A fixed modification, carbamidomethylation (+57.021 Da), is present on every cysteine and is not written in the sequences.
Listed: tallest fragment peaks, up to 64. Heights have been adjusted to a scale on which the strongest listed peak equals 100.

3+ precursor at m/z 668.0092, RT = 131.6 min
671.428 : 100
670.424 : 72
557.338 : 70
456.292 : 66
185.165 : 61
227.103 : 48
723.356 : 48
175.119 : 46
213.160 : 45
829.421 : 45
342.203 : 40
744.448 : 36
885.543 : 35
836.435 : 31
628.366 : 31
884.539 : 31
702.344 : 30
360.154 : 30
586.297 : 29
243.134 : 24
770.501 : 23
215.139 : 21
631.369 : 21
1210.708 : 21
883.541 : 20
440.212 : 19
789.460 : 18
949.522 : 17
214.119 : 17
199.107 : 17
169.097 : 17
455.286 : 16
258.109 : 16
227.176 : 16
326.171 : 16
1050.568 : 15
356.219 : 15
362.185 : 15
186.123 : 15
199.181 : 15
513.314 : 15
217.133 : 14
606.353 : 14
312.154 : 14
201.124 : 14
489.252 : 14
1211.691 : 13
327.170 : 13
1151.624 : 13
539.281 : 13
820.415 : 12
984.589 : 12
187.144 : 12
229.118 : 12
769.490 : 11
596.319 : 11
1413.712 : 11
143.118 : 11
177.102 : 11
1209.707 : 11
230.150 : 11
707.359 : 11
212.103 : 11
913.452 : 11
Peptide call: DTKPFDFTTLLHTYFR (prob. 99%)
Formula: C95H136N22O26
Calculated mass: 2000.9996 Da
Explained intensity: 22%
Bonds covered: 9 of 15
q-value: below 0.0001
Residues whose order the peaks leave open: D1-K3, P4-F5, D6-F7, T13-F15
Explained peaks:
175.119 → y1
327.170 → b3-18
360.154 → internal PFD
362.185 → y5^2
586.297 → y4
707.359 → y11^2
723.356 → y5
820.415 → y13-18^2
829.421 → y13^2
836.435 → y6
949.522 → y7
1050.568 → y8
1151.624 → y9
1413.712 → y11

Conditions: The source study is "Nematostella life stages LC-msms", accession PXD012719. The material is from Nematostella vectensis. The sample was digested using trypsin. Mass spectrometer Q Exactive, fragmentation HCD.